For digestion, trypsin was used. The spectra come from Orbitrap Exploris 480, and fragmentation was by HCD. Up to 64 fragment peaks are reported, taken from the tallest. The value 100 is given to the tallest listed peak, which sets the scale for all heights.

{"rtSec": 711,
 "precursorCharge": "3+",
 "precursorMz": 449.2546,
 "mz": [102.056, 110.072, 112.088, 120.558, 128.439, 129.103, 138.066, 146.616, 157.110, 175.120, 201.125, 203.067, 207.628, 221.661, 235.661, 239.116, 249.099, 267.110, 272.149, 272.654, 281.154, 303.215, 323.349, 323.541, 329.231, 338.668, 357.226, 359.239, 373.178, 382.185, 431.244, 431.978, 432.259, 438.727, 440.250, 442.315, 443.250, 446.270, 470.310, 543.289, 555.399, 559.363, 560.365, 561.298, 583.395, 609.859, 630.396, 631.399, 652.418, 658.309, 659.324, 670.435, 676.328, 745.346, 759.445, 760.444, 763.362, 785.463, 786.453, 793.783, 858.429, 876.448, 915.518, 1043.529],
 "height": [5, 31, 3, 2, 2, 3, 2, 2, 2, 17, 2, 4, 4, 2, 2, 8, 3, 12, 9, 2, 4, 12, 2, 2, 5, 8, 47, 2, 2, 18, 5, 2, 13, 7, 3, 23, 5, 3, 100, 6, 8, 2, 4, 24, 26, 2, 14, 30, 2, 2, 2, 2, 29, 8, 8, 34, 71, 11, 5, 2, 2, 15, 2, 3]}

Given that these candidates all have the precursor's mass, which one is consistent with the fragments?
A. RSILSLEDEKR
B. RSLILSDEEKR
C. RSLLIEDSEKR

Option B. Looking at matched b and y ions, we get 12 for A, 17 for B and 12 for C.

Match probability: 99%
Identified fragments: 102.056 = immonium E; 112.088 = immonium R-NH3; 157.110 = y(1)-H2O; 175.120 = y(1); 201.125 = int SL; 203.067 = int SD; 207.628 = y(3)-H2O++; 235.661 = b(4)++; 272.149 = y(4)-H2O++; 281.154 = y(4)++; 303.215 = y(2); 329.231 = a(3); 338.668 = y(5)++; 357.226 = b(3); 373.178 = y(6)-H2O++; 382.185 = y(6)++; 432.259 = y(3); 438.727 = y(7)++; 442.315 = a(4); 443.250 = p-H2O+++; 470.310 = b(4); 543.289 = y(4)-H2O; 555.399 = a(5); 561.298 = y(4); 583.395 = b(5); 652.418 = b(6)-H2O; 670.435 = b(6); 676.328 = y(5); 745.346 = y(6)-H2O; 763.362 = y(6); 785.463 = b(7); 858.429 = y(7)-H2O; 876.448 = y(7)